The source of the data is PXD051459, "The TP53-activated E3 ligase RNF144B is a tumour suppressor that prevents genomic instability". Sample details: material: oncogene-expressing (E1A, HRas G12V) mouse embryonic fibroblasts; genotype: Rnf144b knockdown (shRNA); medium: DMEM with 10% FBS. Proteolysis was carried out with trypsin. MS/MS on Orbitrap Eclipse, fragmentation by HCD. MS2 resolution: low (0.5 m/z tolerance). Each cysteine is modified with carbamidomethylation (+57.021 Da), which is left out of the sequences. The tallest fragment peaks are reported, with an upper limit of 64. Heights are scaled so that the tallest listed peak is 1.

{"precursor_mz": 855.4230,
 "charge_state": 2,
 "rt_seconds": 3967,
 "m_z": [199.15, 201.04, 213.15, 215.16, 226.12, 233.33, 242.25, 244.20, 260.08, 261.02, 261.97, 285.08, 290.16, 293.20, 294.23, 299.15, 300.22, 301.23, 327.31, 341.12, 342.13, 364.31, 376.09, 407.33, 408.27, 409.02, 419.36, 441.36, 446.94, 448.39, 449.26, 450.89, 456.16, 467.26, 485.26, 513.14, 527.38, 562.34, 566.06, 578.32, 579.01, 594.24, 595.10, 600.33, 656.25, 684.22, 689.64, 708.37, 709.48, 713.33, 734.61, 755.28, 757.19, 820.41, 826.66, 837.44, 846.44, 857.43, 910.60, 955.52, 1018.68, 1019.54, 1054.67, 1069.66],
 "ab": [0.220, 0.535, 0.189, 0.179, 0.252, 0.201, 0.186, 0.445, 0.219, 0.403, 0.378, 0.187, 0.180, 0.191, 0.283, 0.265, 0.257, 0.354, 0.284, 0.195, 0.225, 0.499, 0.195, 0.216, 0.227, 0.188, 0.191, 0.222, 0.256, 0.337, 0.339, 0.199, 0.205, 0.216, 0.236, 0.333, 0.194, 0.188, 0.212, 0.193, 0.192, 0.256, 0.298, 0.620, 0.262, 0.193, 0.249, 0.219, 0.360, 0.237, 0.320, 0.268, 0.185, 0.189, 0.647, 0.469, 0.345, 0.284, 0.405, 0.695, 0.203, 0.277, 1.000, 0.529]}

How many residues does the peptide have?
The peptide is 14 residues long.

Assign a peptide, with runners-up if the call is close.
SLYYEVEILSHDNK, probability 0.99

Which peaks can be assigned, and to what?
201.04 (b(2)); 261.02 (y(2)); 364.31 (b(3)); 376.09 (y(3)); 513.14 (y(4)); 527.38 (b(4)); 600.33 (y(5)); 656.25 (b(5)); 713.33 (y(6)); 755.28 (b(6)); 826.66 (y(7)); 846.44 (prec-H2O²⁺); 955.52 (y(8)); 1054.67 (y(9))

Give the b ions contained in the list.
b2, b3, b4, b5 and b6.

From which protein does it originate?
Delta(14)-sterol reductase LBR (Lbr, Q3U9G9), residues 20 to 33.